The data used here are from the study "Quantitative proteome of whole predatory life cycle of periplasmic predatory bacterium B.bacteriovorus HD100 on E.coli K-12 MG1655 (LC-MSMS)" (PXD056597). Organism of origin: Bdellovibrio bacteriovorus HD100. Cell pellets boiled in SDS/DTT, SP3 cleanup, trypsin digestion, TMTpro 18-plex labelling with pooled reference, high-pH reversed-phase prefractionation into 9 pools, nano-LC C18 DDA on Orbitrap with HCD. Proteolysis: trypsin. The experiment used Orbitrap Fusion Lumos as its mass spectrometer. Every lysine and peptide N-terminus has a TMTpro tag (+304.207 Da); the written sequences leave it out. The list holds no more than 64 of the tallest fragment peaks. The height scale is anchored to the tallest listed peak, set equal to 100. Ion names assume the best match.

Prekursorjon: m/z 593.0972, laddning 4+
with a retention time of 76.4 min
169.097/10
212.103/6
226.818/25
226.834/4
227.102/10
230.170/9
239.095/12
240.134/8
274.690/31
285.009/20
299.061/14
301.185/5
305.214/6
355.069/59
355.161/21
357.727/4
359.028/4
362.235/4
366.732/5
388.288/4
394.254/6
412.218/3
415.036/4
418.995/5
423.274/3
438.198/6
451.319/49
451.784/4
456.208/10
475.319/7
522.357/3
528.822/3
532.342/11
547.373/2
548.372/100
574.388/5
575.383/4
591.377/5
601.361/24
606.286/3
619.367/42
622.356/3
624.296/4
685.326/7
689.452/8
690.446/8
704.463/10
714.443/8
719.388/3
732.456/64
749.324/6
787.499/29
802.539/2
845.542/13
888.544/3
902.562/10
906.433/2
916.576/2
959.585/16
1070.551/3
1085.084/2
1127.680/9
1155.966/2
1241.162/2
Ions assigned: 451.319 is y(1), 548.372 is y(2), 274.690 is y(2)++, 690.446 is y(4), 787.499 is y(5), 394.254 is y(5)++, 888.544 is y(6), 362.235 is b(1), 475.319 is b(2), 532.342 is b(3), 619.367 is b(4), 732.456 is b(5), 845.542 is b(6), 902.562 is b(7), 959.585 is b(8), 1127.680 is b(10), 601.361 is b(4)-H2O, 714.443 is b(5)-H2O, 591.377 is a(4), 704.463 is a(5), 169.097 is int PA, 212.103 is int GGP, 227.102 is int PE, 240.134 is int PAA, 355.161 is int PEQ, 456.208 is int PEQT, 624.296 is int PAPEQT, 305.214 is cleaved tag
Ranked matches:
1) GLGSLLGGPAPEQTPAAPK (confidence 99%)
Chemical formula: C94[13C]14H179N23[15N]4O31
Monoisotopic mass: 2368.3611 Da
Intensity explained: 68%
Protein match: Chromosome partitioning protein (parB, Q6MGM0)
Residues the ladder does not order: P9-A10, P11-Q13